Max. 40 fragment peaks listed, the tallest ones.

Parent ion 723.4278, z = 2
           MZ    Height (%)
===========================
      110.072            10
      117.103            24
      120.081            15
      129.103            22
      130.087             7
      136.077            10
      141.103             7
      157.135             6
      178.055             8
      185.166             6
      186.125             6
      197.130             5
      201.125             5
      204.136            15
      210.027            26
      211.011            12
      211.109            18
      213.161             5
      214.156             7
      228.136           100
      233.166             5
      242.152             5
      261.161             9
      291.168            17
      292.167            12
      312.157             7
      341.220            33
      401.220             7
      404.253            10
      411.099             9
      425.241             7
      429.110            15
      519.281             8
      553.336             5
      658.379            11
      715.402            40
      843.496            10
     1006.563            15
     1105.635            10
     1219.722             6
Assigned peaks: none
Putative peptide: unknown
Measured neutral mass: 1444.841 Da

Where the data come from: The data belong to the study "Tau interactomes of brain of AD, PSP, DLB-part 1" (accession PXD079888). Species of origin: Homo sapiens. Experimental condition: material: postmortem brain; clinical group: progressive supranuclear palsy; treatment: pull-down with T18 anti-misfolded tau antibody. Enzyme: trypsin. Spectra were acquired by HCD fragmentation; the instrument was Q Exactive.